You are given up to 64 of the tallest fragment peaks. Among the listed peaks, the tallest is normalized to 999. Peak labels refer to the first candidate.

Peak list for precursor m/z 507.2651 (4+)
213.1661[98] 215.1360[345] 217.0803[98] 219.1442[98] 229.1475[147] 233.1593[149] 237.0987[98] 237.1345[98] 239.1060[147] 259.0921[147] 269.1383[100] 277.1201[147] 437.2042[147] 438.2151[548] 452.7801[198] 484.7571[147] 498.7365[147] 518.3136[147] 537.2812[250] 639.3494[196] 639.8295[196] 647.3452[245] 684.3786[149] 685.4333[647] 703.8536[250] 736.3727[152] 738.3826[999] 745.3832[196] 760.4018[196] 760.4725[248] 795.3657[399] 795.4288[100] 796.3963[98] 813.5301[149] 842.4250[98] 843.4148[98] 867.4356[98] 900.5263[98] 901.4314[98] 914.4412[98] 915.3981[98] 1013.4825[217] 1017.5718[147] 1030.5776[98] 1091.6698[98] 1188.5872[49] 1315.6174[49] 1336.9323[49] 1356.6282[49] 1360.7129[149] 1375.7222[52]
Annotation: 518.3136 y4, 647.3452 y5 +E, 1360.7129 y11, 745.3832 y12^2 +E, 438.2151 b4, 537.2812 b5 +V, 269.1383 b5^2, 795.3657 b7 +EE, 736.3727 y12-H2O^2
Best match: HTQAVEELTEQLEQSKR, good
Chemical formula: C84H140N26O32
Precursor error: +9.2 ppm
Matched intensity: 24%
Bonds covered: 6 of 16
Order not shown by the fragments: H1-A4, L8-L12, Q14-R17

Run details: Sampled organism(s): Oncorhynchus mykiss. Conditions of this sample: material: posterior intestinal mucosa; treatment: mock exposure (sterile tryptic soya broth); time: 3 days post exposure; extract: FASP tryptic digest. For digestion, trypsin was used. MS used: TripleTOF 5600.